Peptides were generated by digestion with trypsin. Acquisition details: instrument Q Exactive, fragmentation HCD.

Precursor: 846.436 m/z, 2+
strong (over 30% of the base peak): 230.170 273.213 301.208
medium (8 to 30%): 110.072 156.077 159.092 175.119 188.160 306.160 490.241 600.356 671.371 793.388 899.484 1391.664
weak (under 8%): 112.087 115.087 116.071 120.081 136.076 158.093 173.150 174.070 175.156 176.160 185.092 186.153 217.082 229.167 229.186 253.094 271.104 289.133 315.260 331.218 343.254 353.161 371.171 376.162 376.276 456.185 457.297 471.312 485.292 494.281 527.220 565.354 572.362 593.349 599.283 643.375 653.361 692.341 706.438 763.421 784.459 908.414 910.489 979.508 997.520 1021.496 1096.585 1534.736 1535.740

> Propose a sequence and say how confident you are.
[+229.1629]-APSWIDTGLSEMR
P(correct): 99%
Competing matches: none found

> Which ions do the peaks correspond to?
112.087 -> R-NH3 immonium, 158.093 -> y(1)-NH3, 159.092 -> W immonium, 175.119 -> y(1), 230.170 -> tag ion, 273.213 -> a(1), 289.133 -> y(2)-NH3, 301.208 -> b(1), 306.160 -> y(2), 353.161 -> int. PSW-H2O, 371.171 -> int. PSW, 457.297 -> a(3), 485.292 -> b(3), 599.283 -> int. PSWID, 643.375 -> a(4), 653.361 -> b(4)-H2O, 671.371 -> b(4), 692.341 -> y(6), 784.459 -> b(5), 793.388 -> y(7), 899.484 -> b(6), 908.414 -> y(8), 1021.496 -> y(9), 1391.664 -> y(12)
Likely also present: [+229.1629]-LQEYFSVAAGAGDH/2 at m/z 847.42, with 156.077 -> y(1), 271.104 -> y(2), 456.185 -> y(5), 471.312 -> b(2), 527.220 -> y(6), 600.356 -> b(3), 763.421 -> b(4), 910.489 -> b(5), 997.520 -> b(6), 1096.585 -> b(7)